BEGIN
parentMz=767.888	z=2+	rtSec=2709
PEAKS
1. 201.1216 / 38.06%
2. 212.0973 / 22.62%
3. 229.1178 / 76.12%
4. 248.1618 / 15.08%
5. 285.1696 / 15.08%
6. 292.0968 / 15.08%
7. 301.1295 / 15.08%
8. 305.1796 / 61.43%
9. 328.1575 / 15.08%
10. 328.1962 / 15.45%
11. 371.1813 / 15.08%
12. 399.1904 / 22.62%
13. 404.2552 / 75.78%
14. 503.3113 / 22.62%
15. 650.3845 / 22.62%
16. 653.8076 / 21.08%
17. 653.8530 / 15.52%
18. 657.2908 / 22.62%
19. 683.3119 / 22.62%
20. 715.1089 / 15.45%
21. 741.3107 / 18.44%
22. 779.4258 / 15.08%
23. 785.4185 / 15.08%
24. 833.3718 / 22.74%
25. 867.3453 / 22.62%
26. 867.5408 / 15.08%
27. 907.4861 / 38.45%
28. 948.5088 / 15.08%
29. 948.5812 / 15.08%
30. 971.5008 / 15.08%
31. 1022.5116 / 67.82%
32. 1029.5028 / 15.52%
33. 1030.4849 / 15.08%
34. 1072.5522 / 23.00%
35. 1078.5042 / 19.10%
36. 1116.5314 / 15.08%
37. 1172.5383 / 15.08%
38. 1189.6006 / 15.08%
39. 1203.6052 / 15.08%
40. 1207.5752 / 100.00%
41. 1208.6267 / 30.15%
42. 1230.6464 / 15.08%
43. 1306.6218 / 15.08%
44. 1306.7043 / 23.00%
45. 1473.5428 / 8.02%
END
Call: VEVGQDQEFVVGTK, probability 99%
Mods: none | Monoisotopic mass: 1533.7675 Da | Matched intensity: 49% | Cleavages seen: 10 of 13 | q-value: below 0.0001 | Neutral mass: 1533.761 Da | Order not fixed by the main ion series: V1-E2, G4-Q5, T13-K14
Labelled peaks: 1207.5752: y11 | 229.1178: b2 | 404.2552: y4 | 1022.5116: y9 | 305.1796: y3 | 907.4861: y8 | 201.1216: a2 | 503.3113: y5 | 650.3845: y6 | 248.1618: y2 | 779.4258: y7 | 1189.6006: y11-H2O

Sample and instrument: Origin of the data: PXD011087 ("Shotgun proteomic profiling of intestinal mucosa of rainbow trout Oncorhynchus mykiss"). The biological material was derived from Oncorhynchus mykiss. Experimental condition: material: posterior intestinal mucosa; treatment: Yersinia ruckeri biotype 1 (CSF007-82) bath exposure; time: 3 days post exposure; extract: FASP tryptic digest. Protease for the digest: trypsin. Which instrument? TripleTOF 5600.